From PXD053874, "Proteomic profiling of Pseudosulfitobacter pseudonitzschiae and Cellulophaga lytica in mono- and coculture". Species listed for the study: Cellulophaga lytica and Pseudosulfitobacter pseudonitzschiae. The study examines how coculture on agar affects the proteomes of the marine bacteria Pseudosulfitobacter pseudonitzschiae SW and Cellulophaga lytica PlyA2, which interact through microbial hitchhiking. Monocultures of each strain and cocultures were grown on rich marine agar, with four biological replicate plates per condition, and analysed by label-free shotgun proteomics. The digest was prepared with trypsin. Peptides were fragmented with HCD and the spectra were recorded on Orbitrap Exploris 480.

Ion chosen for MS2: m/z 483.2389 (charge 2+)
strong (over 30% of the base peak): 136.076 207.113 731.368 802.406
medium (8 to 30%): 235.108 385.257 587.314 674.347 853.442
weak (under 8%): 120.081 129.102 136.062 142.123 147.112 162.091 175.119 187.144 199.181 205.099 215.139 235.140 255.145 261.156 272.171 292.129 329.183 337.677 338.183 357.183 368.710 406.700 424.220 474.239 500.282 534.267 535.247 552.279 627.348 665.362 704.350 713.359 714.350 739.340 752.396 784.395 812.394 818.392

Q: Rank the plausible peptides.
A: YAGSSDLPR (almost certain, 99%)

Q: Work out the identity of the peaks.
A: 731.368 (y7), 136.076 (imm. Y), 207.113 (a2), 802.406 (y8), 235.108 (b2), 385.257 (y3), 587.314 (y5), 674.347 (y6), 272.171 (y2), 500.282 (y4), 255.145 (y2-NH3), 713.359 (y7-H2O), 292.129 (b3), 175.119 (y1), 784.395 (y8-H2O), 357.183 (y7-H2O(2+)), 337.677 (y6(2+))
Likely also present: ITSIQYNK [z=2] - 147.112 (y1), 215.139 (b2), 261.156 (y2), 424.220 (y3), 552.279 (y4), 665.362 (y5), 752.396 (y6), 853.442 (y7)